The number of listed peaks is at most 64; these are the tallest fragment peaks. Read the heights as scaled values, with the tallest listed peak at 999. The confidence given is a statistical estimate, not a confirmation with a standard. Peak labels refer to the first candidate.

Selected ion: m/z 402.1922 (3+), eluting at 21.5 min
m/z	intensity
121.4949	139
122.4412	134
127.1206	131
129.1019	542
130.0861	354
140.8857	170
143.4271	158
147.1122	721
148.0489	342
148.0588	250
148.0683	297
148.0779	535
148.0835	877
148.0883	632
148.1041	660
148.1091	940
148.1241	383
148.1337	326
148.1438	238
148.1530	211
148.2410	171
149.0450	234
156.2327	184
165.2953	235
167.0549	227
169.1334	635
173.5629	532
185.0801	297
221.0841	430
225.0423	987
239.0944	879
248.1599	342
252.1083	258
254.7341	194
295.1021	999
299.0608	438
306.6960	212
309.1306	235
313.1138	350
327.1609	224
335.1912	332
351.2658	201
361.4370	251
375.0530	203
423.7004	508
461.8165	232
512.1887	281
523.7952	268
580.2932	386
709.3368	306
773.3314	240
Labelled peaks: 147.1122 y1 | 248.1599 y2 | 335.1912 y3 | 580.2932 y6 | 709.3368 y7 | 423.7004 y8++ | 129.1019 y1-H2O | 130.0861 y1-NH3
Top hit: LMNHESSASTK
Match probability: 99%
Monoisotopic mass: 1203.5554 Da; Mass error: -0.5 ppm; Matched intensity: 18%; Cleavages seen: 6 of 10; Observed mass: 1203.555 Da; Residues whose order the peaks leave open: L1-N3, S6-A8

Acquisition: Proteolysis was carried out with trypsin. These spectra were measured on Orbitrap Fusion.